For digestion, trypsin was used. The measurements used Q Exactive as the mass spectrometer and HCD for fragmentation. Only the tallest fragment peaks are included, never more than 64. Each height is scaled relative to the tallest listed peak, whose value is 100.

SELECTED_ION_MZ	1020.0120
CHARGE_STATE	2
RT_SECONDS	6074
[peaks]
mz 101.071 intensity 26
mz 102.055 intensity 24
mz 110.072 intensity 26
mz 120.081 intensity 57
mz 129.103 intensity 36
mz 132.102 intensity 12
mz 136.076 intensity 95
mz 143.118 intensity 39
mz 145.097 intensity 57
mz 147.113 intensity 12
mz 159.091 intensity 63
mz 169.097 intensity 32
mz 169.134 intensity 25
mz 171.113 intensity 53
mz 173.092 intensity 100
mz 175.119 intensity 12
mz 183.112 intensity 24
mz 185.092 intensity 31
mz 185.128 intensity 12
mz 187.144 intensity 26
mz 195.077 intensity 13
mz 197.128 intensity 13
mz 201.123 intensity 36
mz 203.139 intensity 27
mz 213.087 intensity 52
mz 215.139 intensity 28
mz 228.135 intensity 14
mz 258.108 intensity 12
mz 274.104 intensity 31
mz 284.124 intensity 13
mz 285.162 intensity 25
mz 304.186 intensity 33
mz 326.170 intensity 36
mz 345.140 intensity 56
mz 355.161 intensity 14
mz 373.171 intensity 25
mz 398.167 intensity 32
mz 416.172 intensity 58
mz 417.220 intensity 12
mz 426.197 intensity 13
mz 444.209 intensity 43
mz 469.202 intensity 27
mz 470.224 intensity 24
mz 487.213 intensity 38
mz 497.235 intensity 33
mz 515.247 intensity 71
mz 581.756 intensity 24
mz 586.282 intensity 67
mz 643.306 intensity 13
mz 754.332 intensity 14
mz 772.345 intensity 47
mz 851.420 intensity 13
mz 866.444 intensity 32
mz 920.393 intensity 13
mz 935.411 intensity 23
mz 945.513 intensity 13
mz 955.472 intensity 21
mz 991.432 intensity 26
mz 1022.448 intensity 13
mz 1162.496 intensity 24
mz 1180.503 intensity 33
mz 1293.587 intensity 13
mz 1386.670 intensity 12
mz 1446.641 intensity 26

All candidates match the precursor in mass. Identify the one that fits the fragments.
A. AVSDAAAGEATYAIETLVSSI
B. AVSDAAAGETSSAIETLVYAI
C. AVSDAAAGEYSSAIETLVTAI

C
Matches (b and y ions) = 8 for A, 9 for B and 14 for C.

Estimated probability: 0.99
Fragment annotation:
imm(Y) 136.076
b6 515.247
b7 586.282
int SDAA 345.140
b2 171.113
b9 772.345
b5 444.209
a2 143.118
b6-H2O 497.235
b13 1180.503
y3 304.186
int SDA 274.104
y2 203.139
b4 373.171
b13-H2O 1162.496
imm(E) 102.055
b10 935.411
b4-H2O 355.161
b9-H2O 754.332
b14 1293.587
b5-H2O 426.197
b11 1022.448
b8 643.306
int DAA 258.108
y2-H2O 185.128
y1 132.102